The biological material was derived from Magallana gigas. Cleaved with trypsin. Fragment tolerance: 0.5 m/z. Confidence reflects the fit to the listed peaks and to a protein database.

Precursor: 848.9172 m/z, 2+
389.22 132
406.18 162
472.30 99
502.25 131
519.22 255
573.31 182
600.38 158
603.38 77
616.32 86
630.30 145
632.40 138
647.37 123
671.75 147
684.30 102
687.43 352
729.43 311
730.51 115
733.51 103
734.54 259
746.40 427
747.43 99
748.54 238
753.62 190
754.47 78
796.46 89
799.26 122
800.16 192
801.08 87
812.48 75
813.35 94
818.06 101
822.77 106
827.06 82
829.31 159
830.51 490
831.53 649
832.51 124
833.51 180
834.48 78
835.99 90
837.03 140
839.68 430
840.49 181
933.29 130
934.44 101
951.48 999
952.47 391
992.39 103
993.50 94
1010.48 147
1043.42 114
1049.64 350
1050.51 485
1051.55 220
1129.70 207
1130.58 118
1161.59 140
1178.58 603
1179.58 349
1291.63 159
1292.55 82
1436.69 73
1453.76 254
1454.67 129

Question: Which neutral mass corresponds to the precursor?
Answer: The neutral mass is 1695.820 Da, from (m/z − 1.00728) × 2.

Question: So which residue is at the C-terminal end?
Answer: Lysine, written K.

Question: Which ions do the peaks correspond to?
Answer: y4 472.30, y5 573.31, y6 687.43, y8 951.48, y9 1050.51, y10 1178.58, y11 1291.63, b4 406.18, b5 519.22, b6 647.37, b7 746.40, b9 1010.48, b13 1453.76, y10-NH3 1161.59, b4-NH3 389.22, b5-NH3 502.25, b6-NH3 630.30, b13-NH3 1436.69, p-H2O^2 839.68, b7 isotope 747.43, y8 isotope 952.47, y9 isotope 1051.55, y10 isotope 1179.58, y11 isotope 1292.55, b13 isotope 1454.67

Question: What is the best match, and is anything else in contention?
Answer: GNYAIQVTYNTNNPK
Estimated confidence: 0.99

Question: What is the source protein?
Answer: Copper acquisition factor BIM1-like domain-containing protein (A0A8W8MXZ2), residues 129 to 143.

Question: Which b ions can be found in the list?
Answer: b4, b5, b6, b7, b9 and b13.

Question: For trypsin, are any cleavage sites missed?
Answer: None present.

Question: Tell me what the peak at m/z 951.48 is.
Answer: Peak at m/z 951.48, assigned y8: the last 8 residues (TYNTNNPK), charge 1+.